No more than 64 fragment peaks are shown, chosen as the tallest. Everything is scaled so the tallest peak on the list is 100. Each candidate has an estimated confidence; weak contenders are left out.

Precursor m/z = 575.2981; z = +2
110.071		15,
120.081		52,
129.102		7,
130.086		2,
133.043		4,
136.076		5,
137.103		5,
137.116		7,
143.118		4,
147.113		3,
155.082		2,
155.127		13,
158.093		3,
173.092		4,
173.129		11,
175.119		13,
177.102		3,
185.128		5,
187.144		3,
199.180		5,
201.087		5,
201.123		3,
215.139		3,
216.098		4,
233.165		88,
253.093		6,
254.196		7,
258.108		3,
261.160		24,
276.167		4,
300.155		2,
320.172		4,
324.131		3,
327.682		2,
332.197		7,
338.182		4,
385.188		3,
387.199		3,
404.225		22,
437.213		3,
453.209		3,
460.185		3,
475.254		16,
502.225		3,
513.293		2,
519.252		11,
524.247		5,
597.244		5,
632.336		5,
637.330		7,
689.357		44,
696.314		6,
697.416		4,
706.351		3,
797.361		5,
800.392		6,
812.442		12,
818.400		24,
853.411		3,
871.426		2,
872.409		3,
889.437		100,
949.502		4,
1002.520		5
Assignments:
m/z 120.08: immonium F
m/z 158.09: y1-NH3
m/z 173.09: int AE-CO
m/z 175.12: y1
m/z 185.13: int IA
m/z 201.09: int AE
m/z 233.17: a2
m/z 258.11: int AEG
m/z 261.16: b2
m/z 276.17: y2
m/z 300.16: int EGI
m/z 332.20: b3
m/z 387.20: y3-NH3
m/z 404.23: y3
m/z 502.23: y4-NH3
m/z 519.25: y4
m/z 632.34: y5
m/z 689.36: y6
m/z 800.39: y7-H2O
m/z 818.40: y7
m/z 871.43: y8-H2O
m/z 872.41: y8-NH3
m/z 889.44: y8
m/z 1002.52: y9
Peptide: FIAEGIDQTR (confidence 99%)
Modified residues: none
Molecular formula: C50H80N14O17
Theoretical neutral mass: 1148.5826 Da
Intensity explained: 68%
Cleavages seen: 9 of 9
From protein: Isoleucine--tRNA ligase, cytoplasmic (IARS1, P41252)

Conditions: Source organism: Homo sapiens. Experimental condition: clinical group: histologically normal; time: adult; material: B cells; extract: SDS-PAGE gel protein fractionation; method: gel fractionation, LTQ Orbitrap Elite; fraction: 04. Ions fragmented via HCD.